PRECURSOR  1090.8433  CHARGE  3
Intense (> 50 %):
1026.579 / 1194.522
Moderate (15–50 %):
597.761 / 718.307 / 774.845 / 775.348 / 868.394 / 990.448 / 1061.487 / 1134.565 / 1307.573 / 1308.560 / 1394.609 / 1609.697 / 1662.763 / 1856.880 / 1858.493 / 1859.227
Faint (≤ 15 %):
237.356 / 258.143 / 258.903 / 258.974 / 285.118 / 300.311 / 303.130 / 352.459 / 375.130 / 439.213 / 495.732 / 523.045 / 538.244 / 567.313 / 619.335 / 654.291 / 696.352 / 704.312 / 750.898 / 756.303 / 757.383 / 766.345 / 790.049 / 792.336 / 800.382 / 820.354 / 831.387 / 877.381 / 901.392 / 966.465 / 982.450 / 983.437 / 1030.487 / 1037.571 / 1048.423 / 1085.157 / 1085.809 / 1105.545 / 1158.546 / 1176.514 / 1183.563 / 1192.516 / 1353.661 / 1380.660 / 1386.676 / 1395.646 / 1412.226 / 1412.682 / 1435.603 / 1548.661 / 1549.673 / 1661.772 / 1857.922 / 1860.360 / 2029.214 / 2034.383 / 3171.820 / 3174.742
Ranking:
- DYQQREGIAMDQLLSQSLPNDGDEKYEK	99%
Modifications: none
Formula: C138H216N38O52S
Monoisotopic mass: 3269.5147 Da
Mass error: -2.0 ppm
Explained intensity: 52%
Backbone bonds with an ion: 17 of 27
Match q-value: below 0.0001
From protein: Programmed cell death protein 2-like (PDCD2L, Q9BRP1)
Residues: 213-240
Measured neutral mass: 3269.508 Da
Fragment annotation: 258.143 (y2-H2O); 375.130 (int MDQ); 439.213 (y3); 495.732 (b8(2+)); 567.313 (y4); 597.761 (y10(2+)); 654.291 (b11(2+)); 696.352 (y5); 718.307 (b12(2+)); 766.345 (b13-NH3(2+)); 774.845 (b13(2+)); 775.348 (b13(2+)+i); 820.354 (b6); 831.387 (b14(2+)); 868.394 (y7); 877.381 (b7); 982.450 (b17(2+)); 983.437 (y8); 990.448 (b8); 1030.487 (b18-NH3(2+)); 1061.487 (b9); 1085.157 (precursor-NH3(3+)); 1176.514 (y10-H2O); 1192.516 (b10); 1194.522 (y10); 1307.573 (b11); 1394.609 (y12); 1435.603 (b12); 1609.697 (y14); 1661.772 (b14); 1662.763 (b14+i)

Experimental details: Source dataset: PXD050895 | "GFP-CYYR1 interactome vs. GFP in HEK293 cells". Sample source (organism): Homo sapiens. The sample: strain: HEK293; material: cell lysate; extract: GFP-Trap affinity pull-down. The proteins underwent trypsin digestion. Note that the data were acquired on Q Exactive HF-X with HCD fragmentation.